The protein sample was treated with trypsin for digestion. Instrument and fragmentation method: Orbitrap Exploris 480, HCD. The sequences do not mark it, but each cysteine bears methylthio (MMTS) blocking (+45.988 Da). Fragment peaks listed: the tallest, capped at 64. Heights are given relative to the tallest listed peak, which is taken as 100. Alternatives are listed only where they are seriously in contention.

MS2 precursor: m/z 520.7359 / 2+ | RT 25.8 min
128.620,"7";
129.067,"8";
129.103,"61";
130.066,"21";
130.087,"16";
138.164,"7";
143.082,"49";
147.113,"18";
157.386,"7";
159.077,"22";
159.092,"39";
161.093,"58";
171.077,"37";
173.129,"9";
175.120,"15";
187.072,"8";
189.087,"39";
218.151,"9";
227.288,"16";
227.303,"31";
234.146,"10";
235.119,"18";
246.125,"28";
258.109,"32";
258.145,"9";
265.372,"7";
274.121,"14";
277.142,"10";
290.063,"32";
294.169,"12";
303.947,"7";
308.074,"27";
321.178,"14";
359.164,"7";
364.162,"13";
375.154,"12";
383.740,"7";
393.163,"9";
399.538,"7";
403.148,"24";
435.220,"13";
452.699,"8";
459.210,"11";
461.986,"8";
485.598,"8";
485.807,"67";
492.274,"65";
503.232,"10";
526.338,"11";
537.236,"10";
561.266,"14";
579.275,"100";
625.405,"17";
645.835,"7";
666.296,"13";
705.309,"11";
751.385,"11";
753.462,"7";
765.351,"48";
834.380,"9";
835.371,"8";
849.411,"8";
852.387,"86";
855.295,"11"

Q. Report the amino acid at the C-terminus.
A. Lysine (K)

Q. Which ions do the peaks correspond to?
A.
147.11	y1 +K
234.15	y2 +S
321.18	y3 +S
435.22	y4 +N
579.28	y6 +SG
765.35	y7 +W
852.39	y8 +S
189.09	b2 +ST
129.10	y1-H2O
130.09	y1-NH3
561.27	y6-H2O
834.38	y8-H2O
171.08	b2-H2O
258.11	b3-H2O
161.09	a2
246.13	internal-SW-CO
274.12	internal-SW
159.09	immonium W

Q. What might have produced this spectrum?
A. STSWSGNSSK - near certain